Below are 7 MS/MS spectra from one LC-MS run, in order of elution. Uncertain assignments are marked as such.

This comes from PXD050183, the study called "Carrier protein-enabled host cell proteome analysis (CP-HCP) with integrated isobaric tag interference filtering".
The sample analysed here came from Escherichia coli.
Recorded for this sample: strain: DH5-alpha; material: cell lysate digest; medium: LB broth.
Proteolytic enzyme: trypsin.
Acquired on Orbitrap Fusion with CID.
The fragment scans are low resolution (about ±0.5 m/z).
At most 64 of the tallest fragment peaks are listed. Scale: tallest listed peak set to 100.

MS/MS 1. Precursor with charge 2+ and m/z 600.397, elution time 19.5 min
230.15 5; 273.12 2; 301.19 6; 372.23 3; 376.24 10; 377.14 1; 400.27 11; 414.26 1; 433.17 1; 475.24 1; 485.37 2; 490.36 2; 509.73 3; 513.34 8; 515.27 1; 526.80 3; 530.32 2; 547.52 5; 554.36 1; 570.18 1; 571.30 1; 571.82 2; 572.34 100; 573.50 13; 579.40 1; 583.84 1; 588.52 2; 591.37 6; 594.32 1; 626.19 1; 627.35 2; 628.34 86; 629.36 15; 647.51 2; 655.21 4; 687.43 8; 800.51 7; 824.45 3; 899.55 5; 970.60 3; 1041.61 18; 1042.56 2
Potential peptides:
- [TMT6plex]-AVIDPVK[TMT6plex] | confident
Calculated monoisotopic mass: 1198.7691 Da
Share of listed intensity explained: 80%
Source protein: Glutamine--tRNA ligase (glnS, Q8X9H8)
Position in protein: 345-351
Organism: Escherichia coli
Peak labels:
- 376.24: y1
- 572.34: y3
- 687.43: y4
- 800.51: y5
- 899.55: y6
- 301.19: b1
- 400.27: b2
- 513.34: b3
- 628.34: b4
- 824.45: b6
- 372.23: a2
- 591.37: p-H2O++
- 377.14: y1 isotope
- 573.50: y3 isotope
- 629.36: b4 isotope

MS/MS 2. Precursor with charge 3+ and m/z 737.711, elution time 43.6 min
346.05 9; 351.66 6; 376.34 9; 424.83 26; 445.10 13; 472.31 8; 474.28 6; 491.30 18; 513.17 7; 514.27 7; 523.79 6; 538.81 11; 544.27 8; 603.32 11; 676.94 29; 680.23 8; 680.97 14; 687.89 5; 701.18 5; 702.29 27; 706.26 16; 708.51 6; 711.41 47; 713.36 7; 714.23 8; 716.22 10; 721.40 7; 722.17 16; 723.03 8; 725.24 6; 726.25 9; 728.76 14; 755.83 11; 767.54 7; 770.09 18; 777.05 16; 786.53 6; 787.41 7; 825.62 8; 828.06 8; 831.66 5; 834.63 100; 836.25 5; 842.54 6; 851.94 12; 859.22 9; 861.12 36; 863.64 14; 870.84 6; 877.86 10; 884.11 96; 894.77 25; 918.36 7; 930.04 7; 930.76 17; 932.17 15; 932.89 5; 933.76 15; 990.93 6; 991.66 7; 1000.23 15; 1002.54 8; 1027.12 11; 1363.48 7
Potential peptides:
- DDDVVDAEFEEVK[TMT6plex]DK[TMT6plex] | confident
Calculated monoisotopic mass: 2210.0996 Da
Share of listed intensity explained: 49%
Source protein: Chaperone protein DnaK (dnaK, P0A6Z0)
Position in protein: 623-637
Organism: Escherichia coli
Peak labels:
- 376.34: y1
- 491.30: y2
- 424.83: y3++
- 538.81: y5++
- 603.32: y6++
- 676.94: y7++
- 777.05: y9++
- 834.63: y10++
- 884.11: y11++
- 933.76: y12++
- 990.93: y13++
- 346.05: b3
- 445.10: b4
- 544.27: b5
- 859.22: b8
- 1363.48: b12
- 861.12: b13++
- 918.36: b14++
- 825.62: y10-H2O++
- 851.94: b13-H2O++

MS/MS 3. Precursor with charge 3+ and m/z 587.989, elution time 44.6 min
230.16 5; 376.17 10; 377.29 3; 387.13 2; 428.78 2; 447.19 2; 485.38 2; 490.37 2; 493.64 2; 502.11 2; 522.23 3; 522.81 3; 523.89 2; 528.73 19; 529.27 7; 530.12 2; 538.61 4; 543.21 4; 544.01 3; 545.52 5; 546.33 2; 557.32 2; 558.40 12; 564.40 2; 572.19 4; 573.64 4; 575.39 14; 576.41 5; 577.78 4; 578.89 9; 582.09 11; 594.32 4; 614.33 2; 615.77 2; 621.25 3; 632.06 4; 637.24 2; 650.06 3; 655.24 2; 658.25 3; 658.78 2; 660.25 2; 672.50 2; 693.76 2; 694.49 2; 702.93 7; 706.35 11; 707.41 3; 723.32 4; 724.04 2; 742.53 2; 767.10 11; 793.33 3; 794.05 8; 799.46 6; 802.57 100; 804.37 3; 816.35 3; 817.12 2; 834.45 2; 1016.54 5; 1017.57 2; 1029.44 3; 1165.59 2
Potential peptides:
- [TMT6plex]-SFLESLGSDQAK[TMT6plex] plus a sodium ion in place of a proton (+21.982 Da), site not determined | probable
Source protein: Chaperone protein HtpG (htpG, P0A6Z5)
Position in protein: 104-115
Organism: Escherichia coli
Peak labels:
- 376.17: y1
- 575.39: y3
- 799.46: y5
- 485.38: y7++
- 528.73: y8++
- 723.32: y11++
- 706.35: b4
- 793.33: b5
- 594.32: b9++
- 558.40: y3-NH3
- 582.09: p-H2O+++
- 377.29: y1 isotope
- 576.41: y3 isotope
- 707.41: b4 isotope

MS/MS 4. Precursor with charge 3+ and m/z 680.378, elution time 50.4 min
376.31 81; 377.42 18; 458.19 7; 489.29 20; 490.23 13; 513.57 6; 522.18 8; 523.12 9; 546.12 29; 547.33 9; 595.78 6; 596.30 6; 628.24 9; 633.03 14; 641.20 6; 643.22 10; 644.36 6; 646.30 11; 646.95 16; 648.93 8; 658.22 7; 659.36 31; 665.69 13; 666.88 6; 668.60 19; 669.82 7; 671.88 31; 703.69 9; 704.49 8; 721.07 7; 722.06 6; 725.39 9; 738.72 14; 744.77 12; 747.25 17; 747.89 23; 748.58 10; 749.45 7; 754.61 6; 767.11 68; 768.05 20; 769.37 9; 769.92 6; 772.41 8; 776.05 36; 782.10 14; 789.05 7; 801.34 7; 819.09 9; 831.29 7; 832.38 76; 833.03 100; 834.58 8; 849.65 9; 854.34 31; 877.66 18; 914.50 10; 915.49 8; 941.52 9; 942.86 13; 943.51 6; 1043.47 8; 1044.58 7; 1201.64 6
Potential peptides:
- [TMT6plex]-ATEGVNIEFTDSGIK[TMT6plex] | confident
Calculated monoisotopic mass: 2038.0988 Da
Share of listed intensity explained: 40%
Source protein: ATP-dependent protease ATPase subunit HslU (hslU, P0A6H6)
Position in protein: 360-374
Organism: Escherichia coli
Peak labels:
- 376.31: y1
- 489.29: y2
- 546.12: y3
- 801.34: b6
- 914.50: b7
- 1043.47: b8
- 522.18: b8++
- 595.78: b9++
- 646.30: b10++
- 703.69: b11++
- 747.25: b12++
- 776.05: b13++
- 832.38: b14++
- 831.29: y6-H2O
- 767.11: b13-H2O++
- 377.42: y1 isotope

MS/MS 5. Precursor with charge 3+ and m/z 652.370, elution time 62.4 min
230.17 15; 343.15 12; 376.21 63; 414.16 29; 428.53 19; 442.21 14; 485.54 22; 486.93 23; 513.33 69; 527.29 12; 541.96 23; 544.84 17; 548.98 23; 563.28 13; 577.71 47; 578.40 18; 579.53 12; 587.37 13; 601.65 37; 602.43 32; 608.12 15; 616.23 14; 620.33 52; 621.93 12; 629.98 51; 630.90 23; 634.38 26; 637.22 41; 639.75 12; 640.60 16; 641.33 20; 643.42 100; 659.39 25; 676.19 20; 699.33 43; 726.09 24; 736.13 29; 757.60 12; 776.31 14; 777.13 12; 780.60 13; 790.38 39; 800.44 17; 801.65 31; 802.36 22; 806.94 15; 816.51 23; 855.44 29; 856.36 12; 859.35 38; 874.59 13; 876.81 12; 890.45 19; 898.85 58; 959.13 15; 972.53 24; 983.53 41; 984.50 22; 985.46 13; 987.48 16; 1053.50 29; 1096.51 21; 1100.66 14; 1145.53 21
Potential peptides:
- [TMT6plex]-LVC[Carbamidomethyl]GPVQIC[Carbamidomethyl]WHK[TMT6plex] | confident
Calculated monoisotopic mass: 1954.0687 Da
Share of listed intensity explained: 34%
Peak labels:
- 376.21: y1
- 513.33: y2
- 699.33: y3
- 859.35: y4
- 972.53: y5
- 486.93: y5++
- 1100.66: y6
- 757.60: y10++
- 806.94: y11++
- 343.15: b1
- 442.21: b2
- 659.39: b4
- 855.44: b6
- 428.53: b6++
- 983.53: b7
- 548.98: b8++
- 790.38: b11++
- 641.33: b4-H2O
- 856.36: b6 isotope
- 984.50: b7 isotope

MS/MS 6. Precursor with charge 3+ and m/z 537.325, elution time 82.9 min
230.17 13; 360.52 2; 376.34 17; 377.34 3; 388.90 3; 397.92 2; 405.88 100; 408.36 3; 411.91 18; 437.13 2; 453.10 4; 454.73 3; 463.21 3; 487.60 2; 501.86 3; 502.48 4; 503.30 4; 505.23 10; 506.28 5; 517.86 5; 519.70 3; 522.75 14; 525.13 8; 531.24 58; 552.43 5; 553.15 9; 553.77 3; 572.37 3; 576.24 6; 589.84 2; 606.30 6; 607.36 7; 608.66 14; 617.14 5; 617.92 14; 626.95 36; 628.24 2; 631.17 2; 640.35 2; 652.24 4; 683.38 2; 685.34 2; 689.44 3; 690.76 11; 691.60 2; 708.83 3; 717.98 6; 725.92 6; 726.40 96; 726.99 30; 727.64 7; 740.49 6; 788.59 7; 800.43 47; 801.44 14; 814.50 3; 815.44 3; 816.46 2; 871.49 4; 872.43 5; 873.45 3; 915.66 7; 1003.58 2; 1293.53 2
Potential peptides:
- [TMT6plex]-TQLIDVIAEK[TMT6plex] with a sodium ion in place of a proton (+21.982 Da) (unlocalised) | possible
Peak labels:
- 376.34: y1
- 505.23: y2
- 689.44: y4
- 788.59: y5
- 463.21: y6++
- 519.70: y7++
- 640.35: y9++
- 230.17: b2++
- 572.37: b3
- 685.34: b4
- 411.91: b5++
- 517.86: b7++
- 553.15: b8++
- 617.92: b9++
- 608.66: b9-H2O++
- 531.24: p-H2O+++
- 377.34: y1 isotope
- 506.28: y2 isotope

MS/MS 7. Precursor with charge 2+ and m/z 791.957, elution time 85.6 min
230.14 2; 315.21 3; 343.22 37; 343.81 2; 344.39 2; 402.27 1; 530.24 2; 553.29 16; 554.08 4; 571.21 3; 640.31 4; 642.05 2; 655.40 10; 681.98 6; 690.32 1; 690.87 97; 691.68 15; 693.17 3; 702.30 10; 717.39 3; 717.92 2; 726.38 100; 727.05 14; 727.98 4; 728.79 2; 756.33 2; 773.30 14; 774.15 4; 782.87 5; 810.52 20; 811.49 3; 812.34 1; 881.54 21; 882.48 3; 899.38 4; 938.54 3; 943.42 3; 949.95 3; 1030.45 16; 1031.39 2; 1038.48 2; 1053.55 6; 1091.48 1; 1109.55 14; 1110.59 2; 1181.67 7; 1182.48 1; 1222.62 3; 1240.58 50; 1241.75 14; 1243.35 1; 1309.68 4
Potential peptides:
- [TMT6plex]-IPISGIAGDQQAAL | confident
Calculated monoisotopic mass: 1581.8929 Da
Share of listed intensity explained: 46%
Source protein: Glycerol kinase (glpK, P0A6F4)
Position in protein: 238-251
Organism: Escherichia coli
Peak labels:
- 402.27: y4
- 530.24: y5
- 702.30: y7
- 773.30: y8
- 943.42: y10
- 1030.45: y11
- 1240.58: y13
- 343.22: b1
- 553.29: b3
- 640.31: b4
- 810.52: b6
- 881.54: b7
- 938.54: b8
- 1053.55: b9
- 1181.67: b10
- 1309.68: b11
- 756.33: y8-NH3
- 1222.62: y13-H2O
- 315.21: a1
- 782.87: p-H2O++
- 774.15: y8 isotope
- 811.49: b6 isotope
- 882.48: b7 isotope
- 1031.39: y11 isotope
- 1182.48: b10 isotope
- 1241.75: y13 isotope